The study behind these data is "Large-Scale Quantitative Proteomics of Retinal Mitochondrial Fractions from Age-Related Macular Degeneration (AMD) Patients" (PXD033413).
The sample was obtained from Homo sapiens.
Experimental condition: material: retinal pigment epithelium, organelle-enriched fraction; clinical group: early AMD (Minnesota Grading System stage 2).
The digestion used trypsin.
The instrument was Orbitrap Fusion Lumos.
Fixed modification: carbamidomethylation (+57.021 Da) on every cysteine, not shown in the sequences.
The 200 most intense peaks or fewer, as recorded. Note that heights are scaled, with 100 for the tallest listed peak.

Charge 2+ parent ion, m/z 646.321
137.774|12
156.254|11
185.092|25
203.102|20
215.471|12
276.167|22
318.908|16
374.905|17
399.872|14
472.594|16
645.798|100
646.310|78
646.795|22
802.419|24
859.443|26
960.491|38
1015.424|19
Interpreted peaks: y7 = 802.419 | y8 = 859.443 | y9 = 960.491 | b2 = 203.102 | b2-H2O = 185.092
Ranking:
  TTETGPDSEVKK, 90%
Mods: none
Formula: C53H90N14O23
Calculated monoisotopic mass: 1290.6303 Da
Explained intensity: 28%
Source protein: Band 4.1-like protein 1 (EPB41L1, Q9H4G0)
Species: Homo sapiens
Precursor neutral mass: 1290.627 Da
Stretches of unproven order: P6-K12